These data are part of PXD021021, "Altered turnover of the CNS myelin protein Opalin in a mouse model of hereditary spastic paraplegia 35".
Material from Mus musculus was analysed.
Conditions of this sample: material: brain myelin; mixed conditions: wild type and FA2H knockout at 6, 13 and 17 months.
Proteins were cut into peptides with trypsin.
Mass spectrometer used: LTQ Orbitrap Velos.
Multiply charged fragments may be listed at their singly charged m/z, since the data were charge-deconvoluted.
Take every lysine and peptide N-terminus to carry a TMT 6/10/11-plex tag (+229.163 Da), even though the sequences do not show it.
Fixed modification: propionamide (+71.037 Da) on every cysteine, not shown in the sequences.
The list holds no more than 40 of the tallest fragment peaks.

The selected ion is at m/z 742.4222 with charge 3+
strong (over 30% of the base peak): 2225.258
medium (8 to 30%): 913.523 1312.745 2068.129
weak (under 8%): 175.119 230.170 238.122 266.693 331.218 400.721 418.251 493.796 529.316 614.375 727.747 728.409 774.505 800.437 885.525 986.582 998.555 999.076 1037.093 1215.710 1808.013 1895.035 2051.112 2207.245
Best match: TSPVEGLPGTAPDLEKR (prob. 99%)
Elemental formula: C92[13C]8H167N23[15N]2O31
Theoretical neutral mass: 2224.2469 Da
Mass error: -1.0 ppm
Share of listed intensity explained: 86%
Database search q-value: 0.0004
Protein: Plasma membrane calcium-transporting ATPase 2 (Atp2b2, Q9R0K7)
Protein positions: 62-78
Organism: Mus musculus
Assignments:
175.119,y1
230.170,tag ion
266.693,y2^2
331.218,b1
418.251,b2
493.796,y6^2
529.316,y7^2
614.375,b4
774.505,y4
800.437,b6
885.525,a7
913.523,b7
986.582,y6
1312.745,y10
1808.013,y15
1895.035,y16
2225.258,precursor